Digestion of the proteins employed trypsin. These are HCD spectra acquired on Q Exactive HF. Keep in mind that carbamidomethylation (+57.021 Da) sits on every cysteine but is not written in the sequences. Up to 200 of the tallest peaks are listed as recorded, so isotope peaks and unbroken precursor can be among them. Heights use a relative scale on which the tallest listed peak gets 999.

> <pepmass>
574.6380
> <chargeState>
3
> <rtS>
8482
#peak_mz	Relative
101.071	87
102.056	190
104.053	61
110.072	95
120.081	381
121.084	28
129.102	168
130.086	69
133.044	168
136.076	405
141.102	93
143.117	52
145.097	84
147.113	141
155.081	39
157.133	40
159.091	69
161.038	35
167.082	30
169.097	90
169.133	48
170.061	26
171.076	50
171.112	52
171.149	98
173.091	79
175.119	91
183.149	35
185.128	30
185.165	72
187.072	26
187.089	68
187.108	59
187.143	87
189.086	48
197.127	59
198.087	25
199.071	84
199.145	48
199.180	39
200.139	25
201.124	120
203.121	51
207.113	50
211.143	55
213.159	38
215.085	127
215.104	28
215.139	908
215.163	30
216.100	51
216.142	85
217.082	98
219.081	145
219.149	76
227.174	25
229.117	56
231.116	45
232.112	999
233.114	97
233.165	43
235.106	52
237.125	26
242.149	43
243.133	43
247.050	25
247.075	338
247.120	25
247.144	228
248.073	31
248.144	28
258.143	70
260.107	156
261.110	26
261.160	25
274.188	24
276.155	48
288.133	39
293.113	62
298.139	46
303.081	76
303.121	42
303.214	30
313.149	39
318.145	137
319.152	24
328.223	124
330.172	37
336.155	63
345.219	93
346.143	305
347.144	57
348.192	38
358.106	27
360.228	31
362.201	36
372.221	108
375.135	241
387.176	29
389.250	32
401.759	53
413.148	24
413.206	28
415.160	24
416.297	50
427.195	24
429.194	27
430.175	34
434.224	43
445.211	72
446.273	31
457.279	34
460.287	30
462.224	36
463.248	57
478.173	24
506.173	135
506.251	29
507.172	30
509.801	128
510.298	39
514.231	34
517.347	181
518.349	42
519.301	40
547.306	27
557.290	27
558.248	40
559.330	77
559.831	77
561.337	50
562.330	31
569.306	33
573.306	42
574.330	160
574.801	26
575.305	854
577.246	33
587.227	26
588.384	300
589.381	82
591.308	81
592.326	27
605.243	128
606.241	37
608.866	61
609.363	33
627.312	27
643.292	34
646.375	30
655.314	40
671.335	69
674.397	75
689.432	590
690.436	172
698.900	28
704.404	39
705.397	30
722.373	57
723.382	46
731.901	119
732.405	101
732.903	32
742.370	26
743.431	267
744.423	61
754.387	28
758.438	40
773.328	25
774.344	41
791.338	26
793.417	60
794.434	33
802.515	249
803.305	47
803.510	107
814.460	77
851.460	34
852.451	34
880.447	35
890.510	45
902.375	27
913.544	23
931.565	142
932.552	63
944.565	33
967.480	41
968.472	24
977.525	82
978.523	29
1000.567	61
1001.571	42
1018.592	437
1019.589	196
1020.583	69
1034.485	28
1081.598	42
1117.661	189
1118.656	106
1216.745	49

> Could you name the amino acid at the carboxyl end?
It is lysine (K).

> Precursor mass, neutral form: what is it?
In daltons, 1720.892, from (m/z − 1.00728) × 3.

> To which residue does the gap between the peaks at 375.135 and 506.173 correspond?
Gap 131.038: methionine (M), residue mass 131.040.

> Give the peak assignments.
102.056 immonium E, 104.053 immonium M, 129.102 y1-18, 130.086 y1-17, 133.044 a1, 147.113 y1, 200.139 y3-17^2, 232.112 a2, 233.114 a2 13C, 260.107 b2, 261.110 b2 13C, 303.214 y2, 345.219 y6^2, 346.143 int VDM, 347.144 int VDM 13C, 375.135 b3, 401.759 y7^2, 416.297 y3, 445.211 int VDMV, 457.279 y8-18^2, 506.173 b4, 507.172 b4 13C, 509.801 y9^2, 510.298 y9^2 13C, 517.347 y4, 518.349 y4 13C, 559.330 y10^2, 559.831 y10^2 13C, 577.246 a5, 587.227 b5-18, 588.384 y5, 605.243 b5, 608.866 y11^2, 609.363 y11^2 13C, 674.397 y12^2, 689.432 y6, 690.436 y6 13C, 731.901 y13^2, 732.405 y13^2 13C, 732.903 y13^2 13C2, 773.328 b7-18, 791.338 b7, 802.515 y7, 902.375 b8-18, 913.544 y8-18, 931.565 y8, 1018.592 y9, 1019.589 y9 13C, 1020.583 y9 13C2, 1117.661 y10, 1118.656 y10 13C

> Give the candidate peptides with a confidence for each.
CVDMVVSELTATIRK
ID confidence: confident

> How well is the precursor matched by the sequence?
The error is +4.1 ppm relative to the theoretical m/z of 574.6357.

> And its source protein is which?
Isoform 2 of Dynamin-1 (DNM1, Q05193-2), residues 427 to 441.